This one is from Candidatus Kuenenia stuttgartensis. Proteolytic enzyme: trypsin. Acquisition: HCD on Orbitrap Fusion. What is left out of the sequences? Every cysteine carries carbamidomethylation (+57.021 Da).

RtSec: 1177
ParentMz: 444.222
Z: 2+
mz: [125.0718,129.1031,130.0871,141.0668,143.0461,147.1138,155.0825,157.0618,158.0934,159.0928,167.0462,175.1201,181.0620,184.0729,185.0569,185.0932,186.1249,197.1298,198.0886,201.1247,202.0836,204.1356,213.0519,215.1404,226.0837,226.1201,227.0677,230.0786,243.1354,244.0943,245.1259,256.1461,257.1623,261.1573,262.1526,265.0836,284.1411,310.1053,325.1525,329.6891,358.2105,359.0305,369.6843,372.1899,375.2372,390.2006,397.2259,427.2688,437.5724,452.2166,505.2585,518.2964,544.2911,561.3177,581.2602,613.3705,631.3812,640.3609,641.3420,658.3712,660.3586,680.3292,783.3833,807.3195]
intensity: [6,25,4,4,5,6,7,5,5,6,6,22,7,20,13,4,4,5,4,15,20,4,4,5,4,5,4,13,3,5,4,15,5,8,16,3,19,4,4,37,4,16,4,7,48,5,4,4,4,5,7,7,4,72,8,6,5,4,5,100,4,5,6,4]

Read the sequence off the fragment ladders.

The precursor has m/z 444.222 and charge 2+, which gives a neutral mass of 886.429 Da.

Here is the y series, read from the C-terminus and starting from water plus a proton (19.018):
y1 175.1201: +156.1023 = R
y2 262.1526: +87.0325 = S
y3 375.2372: +113.0846 = L/I
y4 561.3177: +186.0805 = W
y5 658.3712: +97.0535 = P
MH+ - last y ion: 229.07 = a gap that could be D + N

That gives [229.07]PWLSR; these steps do not settle the rest. Any L could be I.

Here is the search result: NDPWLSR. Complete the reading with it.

229.07 Da is ND, whose residues add up to 229.070.
The whole peptide comes to 886.430 Da, against 886.429 measured.

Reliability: almost certain, 99%
Fragment ions: 658.3712 = y5; 561.3177 = y4; 375.2372 = y3; 329.6891 = y5²⁺; 175.1201 = y1; 202.0836 = a2; 284.1411 = internal-PW; 262.1526 = y2; 256.1461 = internal-PW-CO; 201.1247 = internal-LS; 230.0786 = b2; 159.0928 = immonium W; 158.0934 = y1-NH3; 641.3420 = y5-NH3; 544.2911 = y4-NH3; 397.2259 = internal-PWL; 245.1259 = y2-NH3; 640.3609 = y5-H2O; 358.2105 = y3-NH3; 213.0519 = b2-NH3; 310.1053 = b3-NH3